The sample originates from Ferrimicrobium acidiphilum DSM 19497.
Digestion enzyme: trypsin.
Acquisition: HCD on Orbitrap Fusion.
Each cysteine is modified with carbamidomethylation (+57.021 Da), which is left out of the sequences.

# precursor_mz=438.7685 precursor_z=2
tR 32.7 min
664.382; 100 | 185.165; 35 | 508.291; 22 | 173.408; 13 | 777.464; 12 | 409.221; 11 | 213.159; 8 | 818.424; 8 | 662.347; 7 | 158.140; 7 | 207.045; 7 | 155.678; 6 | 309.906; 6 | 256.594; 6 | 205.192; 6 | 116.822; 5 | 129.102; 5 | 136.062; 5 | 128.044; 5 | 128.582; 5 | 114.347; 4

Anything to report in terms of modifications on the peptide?
Negative.

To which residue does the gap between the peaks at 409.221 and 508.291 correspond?
The observed gap, 99.070, agrees with the residue mass of valine (V), 99.068.

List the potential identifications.
VLGVVFSR [firm]

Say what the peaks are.
664.382 = y6; 185.165 = a2; 508.291 = y4; 777.464 = y7; 409.221 = y3; 213.159 = b2

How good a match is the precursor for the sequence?
The calculated value is m/z 438.7687, and the resulting error is -0.5 ppm.

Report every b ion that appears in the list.
b2.